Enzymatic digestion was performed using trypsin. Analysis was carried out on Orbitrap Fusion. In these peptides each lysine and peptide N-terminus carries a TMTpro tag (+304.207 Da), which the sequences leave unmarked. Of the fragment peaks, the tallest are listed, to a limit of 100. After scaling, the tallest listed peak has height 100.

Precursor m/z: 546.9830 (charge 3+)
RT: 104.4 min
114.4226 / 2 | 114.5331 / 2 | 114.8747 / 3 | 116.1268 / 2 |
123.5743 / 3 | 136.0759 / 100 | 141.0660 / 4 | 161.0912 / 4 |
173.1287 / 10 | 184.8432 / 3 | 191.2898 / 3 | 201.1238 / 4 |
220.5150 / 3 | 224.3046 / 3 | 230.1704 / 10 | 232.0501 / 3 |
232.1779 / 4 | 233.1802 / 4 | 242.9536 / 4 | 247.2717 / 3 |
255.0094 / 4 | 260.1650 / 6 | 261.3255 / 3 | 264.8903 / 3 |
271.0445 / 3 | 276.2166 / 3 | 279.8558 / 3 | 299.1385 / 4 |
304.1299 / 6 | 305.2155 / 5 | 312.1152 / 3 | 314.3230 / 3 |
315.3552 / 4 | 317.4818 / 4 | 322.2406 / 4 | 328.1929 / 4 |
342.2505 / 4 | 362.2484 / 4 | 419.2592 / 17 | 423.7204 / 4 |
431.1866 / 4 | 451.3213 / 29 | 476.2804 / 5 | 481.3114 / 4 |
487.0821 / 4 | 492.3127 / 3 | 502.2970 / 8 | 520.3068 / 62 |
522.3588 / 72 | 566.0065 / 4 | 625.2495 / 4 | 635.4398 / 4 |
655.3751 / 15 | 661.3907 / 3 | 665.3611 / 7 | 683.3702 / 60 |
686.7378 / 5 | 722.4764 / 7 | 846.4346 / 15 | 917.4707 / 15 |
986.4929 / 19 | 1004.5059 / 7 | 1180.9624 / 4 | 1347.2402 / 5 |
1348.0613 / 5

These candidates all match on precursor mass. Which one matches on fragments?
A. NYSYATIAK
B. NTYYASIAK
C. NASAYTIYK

NTYYASIAK, choice B. Matched b and y ion counts: 5 for A, 10 for B and 2 for C.

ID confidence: high, 99%
Fragment matches:
- Y immonium, 136.0759
- int(SI-CO), 173.1287
- int(SI), 201.1238
- intact tag, 305.2155
- b1, 419.2592
- y1, 451.3213
- a2, 492.3127
- b2-H2O, 502.2970
- b2, 520.3068
- y2, 522.3588
- y3, 635.4398
- a3, 655.3751
- b3-H2O, 665.3611
- b3, 683.3702
- y4, 722.4764
- b4, 846.4346
- b5, 917.4707
- b6-H2O, 986.4929
- b6, 1004.5059